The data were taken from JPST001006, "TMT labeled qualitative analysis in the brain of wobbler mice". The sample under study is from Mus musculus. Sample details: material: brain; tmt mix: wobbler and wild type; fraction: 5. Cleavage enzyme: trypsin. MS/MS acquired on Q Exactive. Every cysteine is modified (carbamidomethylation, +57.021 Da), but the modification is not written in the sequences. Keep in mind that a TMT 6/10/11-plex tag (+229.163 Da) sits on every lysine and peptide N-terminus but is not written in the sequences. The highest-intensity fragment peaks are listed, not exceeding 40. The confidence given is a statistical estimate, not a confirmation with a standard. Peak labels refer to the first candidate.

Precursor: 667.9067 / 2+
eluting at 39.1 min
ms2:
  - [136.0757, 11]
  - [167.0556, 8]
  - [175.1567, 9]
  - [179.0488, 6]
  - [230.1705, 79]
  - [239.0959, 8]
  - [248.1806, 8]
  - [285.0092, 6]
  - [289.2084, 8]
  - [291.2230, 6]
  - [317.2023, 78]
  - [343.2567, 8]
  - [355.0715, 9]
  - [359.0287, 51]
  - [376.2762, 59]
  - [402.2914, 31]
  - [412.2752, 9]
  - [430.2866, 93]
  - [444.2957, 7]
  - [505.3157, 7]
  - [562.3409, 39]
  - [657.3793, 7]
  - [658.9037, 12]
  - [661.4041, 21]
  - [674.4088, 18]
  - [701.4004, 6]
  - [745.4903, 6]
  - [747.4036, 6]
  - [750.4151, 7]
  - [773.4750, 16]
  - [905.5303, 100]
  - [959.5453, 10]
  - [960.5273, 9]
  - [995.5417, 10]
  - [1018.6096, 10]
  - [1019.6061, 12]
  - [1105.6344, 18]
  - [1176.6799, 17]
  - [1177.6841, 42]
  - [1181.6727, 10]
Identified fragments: 376.2762: y(1); 505.3157: y(2); 562.3409: y(3); 661.4041: y(4); 905.5303: y(6); 1018.6096: y(7); 317.2023: b(1); 430.2866: b(2); 674.4088: b(4); 773.4750: b(5); 959.5453: b(7); 412.2752: b(2)-18; 289.2084: a(1); 402.2914: a(2); 658.9037: parent-18^2; 230.1705: whole tag; 1019.6061: y(7) M+1
First choice: SLPFVGEK 99%
Mods: only the fixed ones
Calculated mass: 1333.8011 Da
Observed mass: 1333.799 Da